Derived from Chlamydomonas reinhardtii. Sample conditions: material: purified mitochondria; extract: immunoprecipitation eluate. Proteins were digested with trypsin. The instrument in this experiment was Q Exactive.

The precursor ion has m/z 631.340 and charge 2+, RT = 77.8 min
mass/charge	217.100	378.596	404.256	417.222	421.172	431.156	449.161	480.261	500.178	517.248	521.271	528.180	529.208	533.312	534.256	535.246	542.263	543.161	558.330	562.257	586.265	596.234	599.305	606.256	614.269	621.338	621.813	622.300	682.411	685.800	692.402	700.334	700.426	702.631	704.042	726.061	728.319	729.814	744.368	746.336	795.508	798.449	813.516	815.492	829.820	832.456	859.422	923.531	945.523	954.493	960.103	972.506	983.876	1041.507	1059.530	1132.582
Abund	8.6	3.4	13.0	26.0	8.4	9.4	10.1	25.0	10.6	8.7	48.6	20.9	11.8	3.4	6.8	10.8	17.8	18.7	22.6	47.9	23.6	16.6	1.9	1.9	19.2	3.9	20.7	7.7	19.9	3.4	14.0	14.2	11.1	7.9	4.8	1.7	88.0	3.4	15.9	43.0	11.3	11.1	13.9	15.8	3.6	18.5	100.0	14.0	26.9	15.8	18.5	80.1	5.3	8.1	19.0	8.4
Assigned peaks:
- 700.426: y7
- 813.516: y8 +L
- 449.161: b4
- 562.257: b5 +L
- 746.336: b7 +PS
- 859.422: b8 +I
- 972.506: b9 +L
- 1059.530: b10 +S
- 682.411: y7-H2O
- 795.508: y8-H2O
- 431.156: b4-H2O
- 728.319: b7-H2O
- 954.493: b9-H2O
- 1041.507: b10-H2O
- 421.172: a4
- 534.256: a5
Candidates:
1) FDGELPSILSAL: 99%
Formula: C58H92N12O19
Share of listed intensity explained: 48%
Backbone bonds with an ion: 6 of 11
Taxon: Chlamydomonas reinhardtii
Cleavage: one end was not made by the enzyme
Stretches of unproven order: F1-E4, P6-S7, A11-L12